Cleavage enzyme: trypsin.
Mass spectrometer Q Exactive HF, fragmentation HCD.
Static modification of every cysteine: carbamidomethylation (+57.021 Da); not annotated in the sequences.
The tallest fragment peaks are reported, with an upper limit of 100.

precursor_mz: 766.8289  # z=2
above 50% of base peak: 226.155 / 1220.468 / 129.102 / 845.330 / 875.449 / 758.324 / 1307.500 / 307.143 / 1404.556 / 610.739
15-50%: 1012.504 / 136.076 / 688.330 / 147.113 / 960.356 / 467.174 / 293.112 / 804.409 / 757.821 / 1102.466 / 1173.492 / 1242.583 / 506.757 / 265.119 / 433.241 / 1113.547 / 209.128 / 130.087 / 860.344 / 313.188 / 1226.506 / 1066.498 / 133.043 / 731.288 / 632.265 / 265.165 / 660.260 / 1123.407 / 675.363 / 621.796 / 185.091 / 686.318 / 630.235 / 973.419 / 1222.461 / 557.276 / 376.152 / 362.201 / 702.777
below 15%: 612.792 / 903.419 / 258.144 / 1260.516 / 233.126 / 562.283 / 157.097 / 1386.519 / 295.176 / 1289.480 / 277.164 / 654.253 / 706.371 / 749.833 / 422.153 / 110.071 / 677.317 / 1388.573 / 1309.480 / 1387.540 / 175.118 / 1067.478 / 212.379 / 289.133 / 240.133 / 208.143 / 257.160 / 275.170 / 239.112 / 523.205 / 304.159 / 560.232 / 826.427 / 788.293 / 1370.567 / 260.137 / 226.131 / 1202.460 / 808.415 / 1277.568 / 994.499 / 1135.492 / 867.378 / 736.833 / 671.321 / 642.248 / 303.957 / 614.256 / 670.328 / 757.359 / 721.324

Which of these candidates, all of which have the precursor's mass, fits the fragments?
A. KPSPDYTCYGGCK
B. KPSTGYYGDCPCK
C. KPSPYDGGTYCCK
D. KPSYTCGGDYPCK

C
Matched b and y fragment ions: 15 for A, 12 for B, 20 for C and 12 for D.

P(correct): 0.99
Peaks accounted for: 147.11 y1, 307.14 y2, 467.17 y3, 630.24 y4, 731.29 y5, 845.33 y7, 960.36 y8, 1123.41 y9, 1220.47 y10, 610.74 y10++, 1307.50 y11, 654.25 y11++, 1404.56 y12, 702.78 y12++, 226.16 b2, 313.19 b3, 688.33 b6, 903.42 b9, 1066.50 b10, 1226.51 b11, 129.10 y1-H2O, 130.09 y1-NH3, 289.13 y2-H2O, 1202.46 y10-H2O, 1289.48 y11-H2O, 1387.54 y12-NH3, 208.14 b2-H2O, 209.13 b2-NH3, 295.18 b3-H2O, 670.33 b6-H2O, 757.82 p-H2O++, 758.32 p-NH3++, 157.10 int(PS-CO), 185.09 int(PS), 265.12 int(TY), 376.15 int(PYD), 560.23 int(PSPYD), 133.04 imm C(cam), 136.08 imm Y